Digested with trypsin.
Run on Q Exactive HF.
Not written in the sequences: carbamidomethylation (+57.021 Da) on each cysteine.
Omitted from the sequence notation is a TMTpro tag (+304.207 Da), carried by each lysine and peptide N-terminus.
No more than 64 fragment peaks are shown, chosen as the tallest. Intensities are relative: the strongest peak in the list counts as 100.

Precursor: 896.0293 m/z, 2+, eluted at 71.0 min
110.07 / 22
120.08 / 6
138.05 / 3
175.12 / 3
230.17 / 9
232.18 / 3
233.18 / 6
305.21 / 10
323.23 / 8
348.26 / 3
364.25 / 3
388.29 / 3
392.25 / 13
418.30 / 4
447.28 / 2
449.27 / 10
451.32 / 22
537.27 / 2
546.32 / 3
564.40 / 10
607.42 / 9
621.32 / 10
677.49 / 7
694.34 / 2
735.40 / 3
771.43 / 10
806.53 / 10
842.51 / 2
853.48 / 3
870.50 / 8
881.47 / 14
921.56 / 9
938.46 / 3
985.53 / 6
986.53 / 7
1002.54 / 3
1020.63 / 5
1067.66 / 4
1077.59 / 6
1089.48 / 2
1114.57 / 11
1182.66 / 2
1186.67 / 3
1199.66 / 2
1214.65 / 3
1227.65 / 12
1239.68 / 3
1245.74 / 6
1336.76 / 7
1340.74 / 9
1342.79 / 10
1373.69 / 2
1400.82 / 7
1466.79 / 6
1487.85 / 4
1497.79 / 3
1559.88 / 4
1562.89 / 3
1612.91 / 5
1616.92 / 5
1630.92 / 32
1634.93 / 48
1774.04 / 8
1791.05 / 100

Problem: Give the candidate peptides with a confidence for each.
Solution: SGPPQVDELLK [0.99]

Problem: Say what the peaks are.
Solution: 1791.05 is p, 451.32 is y1, 392.25 is b1, 1227.65 is b9, 1114.57 is b8, 771.43 is b5, 449.27 is b2, 806.53 is y4, 1342.79 is y9, 305.21 is cleaved tag, 564.40 is y2, 921.56 is y5, 1340.74 is b10, 870.50 is b6, 986.53 is b7 M+1, 677.49 is y3, 1245.74 is y8, 985.53 is b7, 1020.63 is y6, 546.32 is b3, 853.48 is b6-NH3, 364.25 is a1, 1199.66 is a9, 537.27 is int. PPQVD, 842.51 is a6

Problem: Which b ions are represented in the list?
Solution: b1, b2, b3, b5, b6, b7, b8, b9 and b10.

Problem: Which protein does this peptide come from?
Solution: A-kinase anchor protein 1, mitochondrial (Akap1, O88884), residues 237 to 247.

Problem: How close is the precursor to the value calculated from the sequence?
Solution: We calculate m/z 896.0290, so the error is +0.3 ppm.